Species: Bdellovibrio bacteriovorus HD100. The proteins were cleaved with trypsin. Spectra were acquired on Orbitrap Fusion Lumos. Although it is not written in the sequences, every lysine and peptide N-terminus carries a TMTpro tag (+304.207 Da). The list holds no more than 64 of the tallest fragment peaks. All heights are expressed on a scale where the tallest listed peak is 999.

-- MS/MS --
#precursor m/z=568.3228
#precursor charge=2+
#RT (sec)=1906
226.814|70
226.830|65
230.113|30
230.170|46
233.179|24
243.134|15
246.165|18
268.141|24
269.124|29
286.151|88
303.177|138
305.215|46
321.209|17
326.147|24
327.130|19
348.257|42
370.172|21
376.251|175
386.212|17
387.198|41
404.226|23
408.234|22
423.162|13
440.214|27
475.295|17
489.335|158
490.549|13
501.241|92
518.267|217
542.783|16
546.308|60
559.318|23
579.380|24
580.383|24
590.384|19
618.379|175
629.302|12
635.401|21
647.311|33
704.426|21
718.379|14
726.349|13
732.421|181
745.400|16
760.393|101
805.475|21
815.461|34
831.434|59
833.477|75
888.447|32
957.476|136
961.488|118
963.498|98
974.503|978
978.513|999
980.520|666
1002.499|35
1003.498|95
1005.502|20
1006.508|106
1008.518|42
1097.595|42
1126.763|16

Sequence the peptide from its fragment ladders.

The precursor sits at m/z 568.3228 with charge 2+, so the neutral mass is 1134.631 Da.

y ladder (C-terminus first), start = water + proton (19.018):
y2 303.177: +284.159 = tentatively Q + R, order unknown
y3 404.226: +101.049 = T
y4 518.267: +114.041 = N
y5 647.311: +129.044 = E
y6 760.393: +113.082 = L/I
From: last y ion; to: whole peptide (MH+); difference: 375.25 = A with the terminal +304.21

b fragments, read from the N-terminus, starting with one proton (1.007):
b1 376.251: +375.244 = A with the terminal +304.21
b2 489.335: +113.084 = L/I
b3 618.379: +129.044 = E
b4 732.421: +114.042 = N
b5 833.477: +101.056 = T
From the last b ion to the whole peptide (MH+ - H2O): 284.15 = tentatively Q + R, order unknown

The steps fix ALENT(284.159 Da), where a mass stands for residues that they leave open. Mass does not tell L from I, so L stands for either.

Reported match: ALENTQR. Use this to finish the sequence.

284.159: QR, 284.160 by calculation
The peptide's calculated mass is 1134.632 Da.

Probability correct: 0.99
Assigned peaks:
| m/z | ion |
|---|---|
| 286.151 | y2-NH3 |
| 303.177 | y2 |
| 305.215 | whole tag |
| 348.257 | a1 |
| 376.251 | b1 |
| 386.212 | y3-H2O |
| 387.198 | y3-NH3 |
| 404.226 | y3 |
| 489.335 | b2 |
| 501.241 | y4-NH3 |
| 518.267 | y4 |
| 559.318 | p-H2O++ |
| 590.384 | a3 |
| 618.379 | b3 |
| 629.302 | y5-H2O |
| 647.311 | y5 |
| 704.426 | a4 |
| 732.421 | b4 |
| 760.393 | y6 |
| 805.475 | a5 |
| 815.461 | b5-H2O |
| 833.477 | b5 |